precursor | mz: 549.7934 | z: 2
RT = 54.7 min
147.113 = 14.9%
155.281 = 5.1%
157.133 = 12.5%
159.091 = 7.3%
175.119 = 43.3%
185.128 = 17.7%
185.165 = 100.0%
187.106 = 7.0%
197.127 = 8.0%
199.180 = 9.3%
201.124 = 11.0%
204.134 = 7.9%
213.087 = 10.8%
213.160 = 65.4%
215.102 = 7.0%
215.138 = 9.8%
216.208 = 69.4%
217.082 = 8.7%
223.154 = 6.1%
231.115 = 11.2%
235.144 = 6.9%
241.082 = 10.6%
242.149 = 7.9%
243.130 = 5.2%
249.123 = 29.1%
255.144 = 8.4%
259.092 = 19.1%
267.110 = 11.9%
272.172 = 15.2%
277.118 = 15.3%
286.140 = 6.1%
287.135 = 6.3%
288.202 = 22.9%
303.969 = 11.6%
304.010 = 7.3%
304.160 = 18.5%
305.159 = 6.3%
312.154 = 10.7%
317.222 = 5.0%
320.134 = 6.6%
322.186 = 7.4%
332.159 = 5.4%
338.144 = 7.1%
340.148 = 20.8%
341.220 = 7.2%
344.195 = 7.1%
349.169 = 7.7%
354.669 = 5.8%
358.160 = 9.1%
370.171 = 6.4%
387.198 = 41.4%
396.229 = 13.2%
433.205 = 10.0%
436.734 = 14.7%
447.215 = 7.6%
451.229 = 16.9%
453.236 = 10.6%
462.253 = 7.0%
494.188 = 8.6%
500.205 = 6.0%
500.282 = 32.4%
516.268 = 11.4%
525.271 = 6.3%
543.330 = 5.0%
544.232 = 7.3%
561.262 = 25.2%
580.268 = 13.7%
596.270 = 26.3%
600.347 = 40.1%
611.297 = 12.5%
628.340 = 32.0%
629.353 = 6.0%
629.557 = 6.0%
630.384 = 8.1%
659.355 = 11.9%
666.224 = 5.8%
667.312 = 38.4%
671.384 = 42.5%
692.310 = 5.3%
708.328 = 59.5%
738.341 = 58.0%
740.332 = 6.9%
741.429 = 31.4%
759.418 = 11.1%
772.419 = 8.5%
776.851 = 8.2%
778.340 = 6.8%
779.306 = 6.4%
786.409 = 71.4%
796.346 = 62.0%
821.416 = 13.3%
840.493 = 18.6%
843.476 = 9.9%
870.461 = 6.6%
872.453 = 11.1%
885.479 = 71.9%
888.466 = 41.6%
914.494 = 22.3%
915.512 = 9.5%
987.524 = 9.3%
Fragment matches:
ion	m/z
y1	175.119
b2-H2O	241.082
b2	259.092
b3-H2O	340.148
b3	358.160
y3-NH3	370.171
y3	387.198
b4-H2O	453.236
y4	500.282
y5	628.340
y6	741.429
y7	840.493
Possible sequences:
1) EEVLQIPDR, near certain, 99%
Molecular formula: C47H79N13O17; Explained intensity: 16%; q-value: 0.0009; Measured neutral mass: 1097.572 Da
Another precursor seems to contribute: HEAIETDIAAYEER (3+), giving b2 267.110, y2 304.160, b3 338.144, y3 433.205, b4 451.229, b5 580.268, y4 596.270, y6 738.341, b7 796.346

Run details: This sample is of Bos taurus origin. Recorded for this sample: material: hypothalamic arcuate nucleus. Proteins were cut into peptides with trypsin. Spectra were acquired by HCD fragmentation; the instrument was Q Exactive HF.